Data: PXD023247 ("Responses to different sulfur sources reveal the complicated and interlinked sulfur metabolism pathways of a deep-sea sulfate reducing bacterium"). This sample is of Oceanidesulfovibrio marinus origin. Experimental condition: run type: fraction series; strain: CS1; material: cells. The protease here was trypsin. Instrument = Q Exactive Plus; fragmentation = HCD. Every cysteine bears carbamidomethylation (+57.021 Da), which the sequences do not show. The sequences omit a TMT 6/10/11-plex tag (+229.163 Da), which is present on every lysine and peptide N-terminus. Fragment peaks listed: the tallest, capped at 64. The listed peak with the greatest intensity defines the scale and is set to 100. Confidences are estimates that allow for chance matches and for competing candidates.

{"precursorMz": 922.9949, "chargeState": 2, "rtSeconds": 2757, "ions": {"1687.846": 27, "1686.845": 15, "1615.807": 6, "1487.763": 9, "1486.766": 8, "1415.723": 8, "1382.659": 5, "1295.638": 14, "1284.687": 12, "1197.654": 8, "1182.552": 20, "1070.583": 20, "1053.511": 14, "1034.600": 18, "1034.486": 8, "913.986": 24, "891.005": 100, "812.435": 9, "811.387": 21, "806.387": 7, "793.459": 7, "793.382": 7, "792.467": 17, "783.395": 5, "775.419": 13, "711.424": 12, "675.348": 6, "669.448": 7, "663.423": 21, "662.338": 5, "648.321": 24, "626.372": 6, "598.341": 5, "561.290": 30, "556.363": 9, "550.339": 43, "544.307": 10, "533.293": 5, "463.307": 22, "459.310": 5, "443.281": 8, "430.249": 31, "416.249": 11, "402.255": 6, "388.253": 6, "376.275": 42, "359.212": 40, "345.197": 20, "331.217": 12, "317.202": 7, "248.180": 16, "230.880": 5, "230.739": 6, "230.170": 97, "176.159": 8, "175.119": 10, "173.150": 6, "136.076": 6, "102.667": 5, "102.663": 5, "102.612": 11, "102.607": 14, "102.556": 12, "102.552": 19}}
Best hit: EAMSYIEEISSK
Reliability: 0.99
Modifications: only the fixed ones
Error: +5.9 ppm
Explained intensity: 56%
Bonds covered: 10 of 11
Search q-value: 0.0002
Taxon: Oceanidesulfovibrio marinus
Observed mass: 1843.975 Da
Order not shown by the fragments: I6-E7
Marked peaks: 136.08 is immonium Y | 230.17 is whole tag | 331.22 is a1 | 359.21 is b1 | 376.28 is y1 | 402.26 is a2 | 430.25 is b2 | 463.31 is y2 | 533.29 is a3 | 550.34 is y3 | 561.29 is b3 | 648.32 is b4 | 663.42 is y4 | 783.40 is a5 | 792.47 is y5 | 793.38 is b5-H2O | 811.39 is b5 | 913.99 is prec-H2O++ | 1034.60 is y7 | 1053.51 is b7 | 1182.55 is b8 | 1197.65 is y8 | 1284.69 is y9 | 1295.64 is b9 | 1382.66 is b10 | 1415.72 is y10 | 1486.77 is y11 | 1487.76 is y11 13C